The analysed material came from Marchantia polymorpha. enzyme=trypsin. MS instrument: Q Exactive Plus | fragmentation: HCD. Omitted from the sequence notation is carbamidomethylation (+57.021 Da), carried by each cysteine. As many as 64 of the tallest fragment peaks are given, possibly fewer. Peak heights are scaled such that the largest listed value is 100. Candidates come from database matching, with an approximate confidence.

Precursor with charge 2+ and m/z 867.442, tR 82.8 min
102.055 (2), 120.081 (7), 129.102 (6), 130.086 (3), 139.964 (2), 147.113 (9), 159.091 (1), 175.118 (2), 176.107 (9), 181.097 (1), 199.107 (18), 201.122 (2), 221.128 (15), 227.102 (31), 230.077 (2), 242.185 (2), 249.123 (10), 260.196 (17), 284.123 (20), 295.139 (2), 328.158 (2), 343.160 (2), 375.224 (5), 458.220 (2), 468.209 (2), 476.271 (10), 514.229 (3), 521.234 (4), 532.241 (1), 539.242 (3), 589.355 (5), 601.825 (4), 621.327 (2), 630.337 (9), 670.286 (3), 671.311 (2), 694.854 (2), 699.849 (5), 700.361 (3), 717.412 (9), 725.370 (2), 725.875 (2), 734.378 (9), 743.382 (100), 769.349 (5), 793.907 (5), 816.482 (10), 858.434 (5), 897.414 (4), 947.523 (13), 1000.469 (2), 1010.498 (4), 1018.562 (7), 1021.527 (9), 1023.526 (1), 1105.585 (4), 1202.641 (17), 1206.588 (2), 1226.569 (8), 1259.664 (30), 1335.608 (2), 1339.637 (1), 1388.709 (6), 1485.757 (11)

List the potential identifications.
1. FTPEGPSAMVQITDLK - firm, 99%

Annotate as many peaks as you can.
Imm-E (102.055), Imm-F (120.081), y1-H2O (129.102), y1-NH3 (130.086), y1 (147.113), int TP-H2O (181.097), int TP (199.107), a2 (221.128), int PE (227.102), y2-H2O (242.185), b2 (249.123), y2 (260.196), int PEG (284.123), y3 (375.224), int PEGPS (468.209), y4 (476.271), b5-H2O (514.229), b5 (532.241), int PEGPSA (539.242), y5 (589.355), y11 2+ (601.825), y12-H2O 2+ (621.327), y12 2+ (630.337), y13 2+ (694.854), y6 (717.412), y14-H2O 2+ (734.378), y14 2+ (743.382), b8-H2O (769.349), y15 2+ (793.907), y7 (816.482), prec-H2O 2+ (858.434), y8 (947.523), y9 (1018.562), y10 (1105.585), y11 (1202.641), y12 (1259.664), y13 (1388.709), y14 (1485.757)

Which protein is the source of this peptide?
CRAL-TRIO domain-containing protein (AXG93_725s1210, A0A176WGG7), residues 512 to 527.

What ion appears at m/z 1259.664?
That's y12 at m/z 1259.664, in other words the last 12 residues (GPSAMVQITDLK), charge 1+.

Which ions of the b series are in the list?
b2 and b5.